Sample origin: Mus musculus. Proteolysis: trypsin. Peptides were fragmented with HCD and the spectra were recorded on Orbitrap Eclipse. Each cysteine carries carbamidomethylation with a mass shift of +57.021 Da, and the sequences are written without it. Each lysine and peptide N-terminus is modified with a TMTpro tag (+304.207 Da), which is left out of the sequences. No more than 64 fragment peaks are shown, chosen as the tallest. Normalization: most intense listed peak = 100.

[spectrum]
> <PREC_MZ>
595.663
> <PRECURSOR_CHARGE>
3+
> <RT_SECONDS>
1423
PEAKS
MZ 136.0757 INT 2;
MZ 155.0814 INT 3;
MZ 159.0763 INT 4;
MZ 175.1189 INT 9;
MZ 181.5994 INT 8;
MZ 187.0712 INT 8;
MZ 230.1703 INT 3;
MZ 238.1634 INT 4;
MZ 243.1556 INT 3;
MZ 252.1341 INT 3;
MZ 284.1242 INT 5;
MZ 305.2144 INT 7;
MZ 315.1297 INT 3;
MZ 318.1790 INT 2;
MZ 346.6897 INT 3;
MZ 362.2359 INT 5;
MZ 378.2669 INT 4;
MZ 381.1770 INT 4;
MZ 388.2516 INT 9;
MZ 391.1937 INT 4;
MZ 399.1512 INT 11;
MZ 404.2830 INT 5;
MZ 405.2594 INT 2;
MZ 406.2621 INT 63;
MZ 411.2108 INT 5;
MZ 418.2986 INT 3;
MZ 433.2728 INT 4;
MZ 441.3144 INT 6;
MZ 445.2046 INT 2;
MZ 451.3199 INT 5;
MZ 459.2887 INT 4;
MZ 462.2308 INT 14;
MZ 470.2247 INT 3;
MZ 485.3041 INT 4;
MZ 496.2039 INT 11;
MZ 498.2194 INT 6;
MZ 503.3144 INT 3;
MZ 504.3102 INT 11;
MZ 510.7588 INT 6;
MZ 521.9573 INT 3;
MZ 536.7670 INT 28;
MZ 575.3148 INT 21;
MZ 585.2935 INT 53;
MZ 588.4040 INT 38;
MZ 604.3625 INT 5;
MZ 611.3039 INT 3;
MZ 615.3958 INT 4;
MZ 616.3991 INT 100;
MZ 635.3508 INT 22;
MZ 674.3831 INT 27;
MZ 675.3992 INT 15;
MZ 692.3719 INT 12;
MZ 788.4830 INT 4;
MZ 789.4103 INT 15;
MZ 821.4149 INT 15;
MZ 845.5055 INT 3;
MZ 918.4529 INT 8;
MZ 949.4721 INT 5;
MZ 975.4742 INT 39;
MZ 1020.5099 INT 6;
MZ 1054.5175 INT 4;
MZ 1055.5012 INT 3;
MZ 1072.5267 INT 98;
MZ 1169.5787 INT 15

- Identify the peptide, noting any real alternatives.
  1. TPLPPGEDVIASER - very strong, 99%

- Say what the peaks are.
  y(1) (175.1189) | y(3) (391.1937) | y(4) (462.2308) | y(5) (575.3148) | y(6) (674.3831) | y(7) (789.4103) | y(8) (918.4529) | y(9) (975.4742) | y(10) (1072.5267) | y(10)++ (536.7670) | y(11) (1169.5787) | y(11)++ (585.2935) | b(1) (406.2621) | b(2) (503.3144) | b(3) (616.3991) | y(4)-NH3 (445.2046) | y(10)-H2O (1054.5175) | y(10)-NH3 (1055.5012) | b(2)-H2O (485.3041) | a(1) (378.2669) | a(3) (588.4040) | PG internal (155.0814) | AS internal (159.0763) | GE internal (187.0712) | PPG internal (252.1341) | PGE internal (284.1242) | PPGE internal (381.1770) | PGED internal (399.1512) | PPGED internal (496.2039) | PGEDV internal (498.2194) | PGEDVI internal (611.3039) | intact tag (305.2144)